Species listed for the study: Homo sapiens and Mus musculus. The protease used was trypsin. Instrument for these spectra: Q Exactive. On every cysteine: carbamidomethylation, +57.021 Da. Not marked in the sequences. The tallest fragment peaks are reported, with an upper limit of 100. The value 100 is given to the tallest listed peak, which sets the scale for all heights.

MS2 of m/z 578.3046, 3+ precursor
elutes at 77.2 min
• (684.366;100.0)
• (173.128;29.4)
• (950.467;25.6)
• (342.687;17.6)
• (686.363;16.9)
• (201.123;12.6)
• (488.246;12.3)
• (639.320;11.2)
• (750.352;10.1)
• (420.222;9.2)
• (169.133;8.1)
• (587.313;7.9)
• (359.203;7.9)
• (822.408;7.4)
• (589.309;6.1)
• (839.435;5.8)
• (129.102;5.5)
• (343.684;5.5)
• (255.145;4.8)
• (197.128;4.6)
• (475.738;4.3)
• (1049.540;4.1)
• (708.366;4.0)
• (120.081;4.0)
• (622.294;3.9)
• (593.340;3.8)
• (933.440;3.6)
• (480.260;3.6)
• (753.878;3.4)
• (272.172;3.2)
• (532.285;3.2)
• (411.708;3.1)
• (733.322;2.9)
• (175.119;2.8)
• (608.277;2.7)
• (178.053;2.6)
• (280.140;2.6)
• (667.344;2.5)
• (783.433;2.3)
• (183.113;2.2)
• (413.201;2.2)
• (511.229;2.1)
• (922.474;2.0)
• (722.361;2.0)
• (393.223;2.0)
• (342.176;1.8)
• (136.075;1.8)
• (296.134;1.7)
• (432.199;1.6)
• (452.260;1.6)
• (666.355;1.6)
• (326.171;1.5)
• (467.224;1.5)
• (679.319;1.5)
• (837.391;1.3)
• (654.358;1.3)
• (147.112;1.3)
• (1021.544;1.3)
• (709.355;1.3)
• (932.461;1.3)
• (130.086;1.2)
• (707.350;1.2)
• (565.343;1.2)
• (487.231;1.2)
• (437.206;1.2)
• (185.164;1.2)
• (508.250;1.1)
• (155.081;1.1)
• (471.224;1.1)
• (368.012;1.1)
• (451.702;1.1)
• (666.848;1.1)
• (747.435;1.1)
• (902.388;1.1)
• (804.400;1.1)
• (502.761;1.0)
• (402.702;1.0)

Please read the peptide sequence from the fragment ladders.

The neutral mass calculated from the precursor m/z 578.3046 and charge 3+ is 1731.892 Da.

y ladder from the C-terminus, baseline water + proton = 19.018:
y1 175.119: +156.101 = R
y2 272.172: +97.053 = P
y3 359.203: +87.031 = S
y4 488.246: +129.043 = E
y5 587.313: +99.067 = V
y6 684.366: +97.053 = P
y7 783.433: +99.067 = V
Step from the last y ion to MH+: 949.47 = unidentified residues

b series (read from the N-terminus; start 1.007, a proton):
b2 201.123: +200.116 = a gap that may be L/I + S, or T + V (this step gives no order)
b ion 480.260: +279.137 = unidentified residues
b ion 593.340: +113.080 = L/I
b ion 708.366: +115.026 = D
b ion 822.408: +114.042 = N
b ion 950.467: +128.059 = Q
b ion 1049.540: +99.073 = V

The steps fix [200.116 Da][279.137 Da]LDNQVPVESPR, where a mass stands for residues that they leave open. Each L may be isoleucine.

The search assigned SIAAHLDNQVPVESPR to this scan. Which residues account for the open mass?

200.116 Da is SI, whose residues add up to 200.116.
279.137 Da is AAH, whose residues add up to 279.133.
The peptide's calculated mass is 1731.890 Da.

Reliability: 99%
Fragment ions: y6 at 684.366, a2 at 173.128, b9 at 950.467, y6++ at 342.687, b2 at 201.123, y4 at 488.246, int(VP-CO) at 169.133, y5 at 587.313, y3 at 359.203, b8 at 822.408, y2-NH3 at 255.145, int(VP) at 197.128, b9++ at 475.738, b10 at 1049.540, b7 at 708.366, b6 at 593.340, b9-NH3 at 933.440, b5 at 480.260, y2 at 272.172, b8++ at 411.708, y1 at 175.119, int(AAH) at 280.140, y6-NH3 at 667.344, y7 at 783.433, b2-H2O at 183.113, int(PVES) at 413.201, a9 at 922.474, b14-H2O++ at 722.361, int(IAAH) at 393.223, y3-NH3 at 342.176, a5 at 452.260, y6-H2O at 666.355, int(PVE) at 326.171, b9-NH3++ at 467.224, a10 at 1021.544, b9-H2O at 932.461, a6 at 565.343, y4-NH3 at 471.224, b8-H2O at 804.400, b8-H2O++ at 402.702